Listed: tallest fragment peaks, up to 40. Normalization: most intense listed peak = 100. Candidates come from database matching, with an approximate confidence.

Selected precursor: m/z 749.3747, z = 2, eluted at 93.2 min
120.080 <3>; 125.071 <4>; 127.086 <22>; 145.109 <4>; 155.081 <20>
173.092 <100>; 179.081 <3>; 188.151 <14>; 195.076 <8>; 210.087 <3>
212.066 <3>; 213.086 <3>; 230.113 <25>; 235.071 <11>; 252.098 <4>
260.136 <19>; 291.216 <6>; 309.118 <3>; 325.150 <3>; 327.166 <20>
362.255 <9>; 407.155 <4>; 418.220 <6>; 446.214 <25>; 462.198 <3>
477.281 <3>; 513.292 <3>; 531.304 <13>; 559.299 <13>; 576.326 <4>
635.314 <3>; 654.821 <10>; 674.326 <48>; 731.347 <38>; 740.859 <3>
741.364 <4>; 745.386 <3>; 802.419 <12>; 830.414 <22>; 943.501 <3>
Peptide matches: {"(itraq4)-DWIDGVLNNPGPG": "confident, 99%"}
Calculated monoisotopic mass: 1496.7381 Da | Share of listed intensity explained: 74% | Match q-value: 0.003 | Source protein: Azurocidin (AZU1, P20160) | Protein's organism: Homo sapiens | Specificity: one end was not made by the enzyme
Annotation: 173.092 y2, 230.113 y3, 327.166 y4, 260.136 b1, 446.214 b2, 559.299 b3, 674.326 b4, 731.347 b5, 830.414 b6, 943.501 b7, 155.081 y2-18, 418.220 a2, 531.304 a3, 802.419 a6, 740.859 p-17^2+, 145.109 whole tag, 741.364 p-17^2+ M+1

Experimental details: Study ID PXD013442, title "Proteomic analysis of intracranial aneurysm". The sample comes from Homo sapiens. Cleaved with trypsin. For these measurements the instrument was LTQ Orbitrap and fragmentation was done by HCD.